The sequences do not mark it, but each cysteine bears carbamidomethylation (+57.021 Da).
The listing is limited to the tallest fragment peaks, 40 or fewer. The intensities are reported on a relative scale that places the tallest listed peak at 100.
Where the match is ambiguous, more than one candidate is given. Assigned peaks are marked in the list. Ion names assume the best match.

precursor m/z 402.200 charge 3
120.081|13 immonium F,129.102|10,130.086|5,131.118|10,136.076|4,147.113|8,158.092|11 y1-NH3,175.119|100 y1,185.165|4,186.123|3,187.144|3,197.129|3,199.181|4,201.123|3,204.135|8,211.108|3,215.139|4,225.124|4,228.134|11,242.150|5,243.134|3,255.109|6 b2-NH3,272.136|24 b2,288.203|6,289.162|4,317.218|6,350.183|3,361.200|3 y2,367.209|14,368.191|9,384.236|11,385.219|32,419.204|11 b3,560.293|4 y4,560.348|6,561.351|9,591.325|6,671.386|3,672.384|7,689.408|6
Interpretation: DRFPEAQWR
Reliability: high, 98%
Elemental formula: C54H77N17O15; Share of listed intensity explained: 44%; Bonds covered: 5 of 8; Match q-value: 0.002; Protein match: Conserved oligomeric Golgi complex subunit 8 (COG8, Q96MW5); Precursor neutral mass: 1203.578 Da; Order taken from the database: D1-R2, P4-E5, A6-Q7

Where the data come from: The sample was obtained from Homo sapiens. The study asks how acute myeloid leukemia cells become resistant to venetoclax and gilteritinib, with RAS pathway stimulation as the suspected cause. Kinome profiling by multiplexed kinase inhibitor bead enrichment compared MOLM-14 cells with wild type or G12C-mutant NRAS, either treatment-naive or venetoclax resistant. Recorded for this sample: strain: MOLM-14; material: cells; genotype: NRAS G12C; extract: multiplexed kinase inhibitor bead enrichment. Digested with trypsin. For these measurements the instrument was Q Exactive HF and fragmentation was done by HCD.